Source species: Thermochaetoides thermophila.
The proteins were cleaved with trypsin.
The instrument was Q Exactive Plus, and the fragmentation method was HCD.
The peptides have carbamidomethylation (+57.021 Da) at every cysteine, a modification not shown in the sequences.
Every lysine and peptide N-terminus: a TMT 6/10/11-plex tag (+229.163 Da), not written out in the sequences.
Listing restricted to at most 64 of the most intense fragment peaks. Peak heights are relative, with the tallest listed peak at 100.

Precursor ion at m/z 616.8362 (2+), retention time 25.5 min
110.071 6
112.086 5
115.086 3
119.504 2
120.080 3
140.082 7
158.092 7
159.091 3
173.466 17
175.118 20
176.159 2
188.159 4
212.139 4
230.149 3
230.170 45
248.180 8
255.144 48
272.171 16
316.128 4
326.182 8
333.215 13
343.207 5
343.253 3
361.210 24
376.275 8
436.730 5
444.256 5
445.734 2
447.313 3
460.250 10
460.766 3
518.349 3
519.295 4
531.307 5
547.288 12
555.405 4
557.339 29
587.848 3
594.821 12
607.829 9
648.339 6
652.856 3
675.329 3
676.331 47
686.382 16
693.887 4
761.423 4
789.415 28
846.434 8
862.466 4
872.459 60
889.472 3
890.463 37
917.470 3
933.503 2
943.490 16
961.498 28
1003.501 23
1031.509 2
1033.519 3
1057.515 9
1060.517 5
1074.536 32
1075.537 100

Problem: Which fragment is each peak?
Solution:
ion	m/z
y1	175.118
y2	272.171
y3	343.207
y4	444.256
y5	557.339
y6	686.382
y7	872.459
y7²⁺	436.730
b1	361.210
b2	547.288
b3	676.331
b4	789.415
b5	890.463
b6	961.498
y1-NH3	158.092
y2-NH3	255.144
y3-NH3	326.182
b6-H2O	943.490
a1	333.215
a2	519.295
a3	648.339
a4	761.423
a5	862.466
a6	933.503
parent-H2O²⁺	607.829
WE internal	316.128
imm R-NH3	112.086
imm W	159.091
tag ion	230.170

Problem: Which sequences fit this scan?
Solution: MWELTAPR (confidence 99%)

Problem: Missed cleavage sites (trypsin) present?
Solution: No.

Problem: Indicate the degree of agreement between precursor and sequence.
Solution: The theoretical m/z is 616.8366, which gives an error of -0.6 ppm.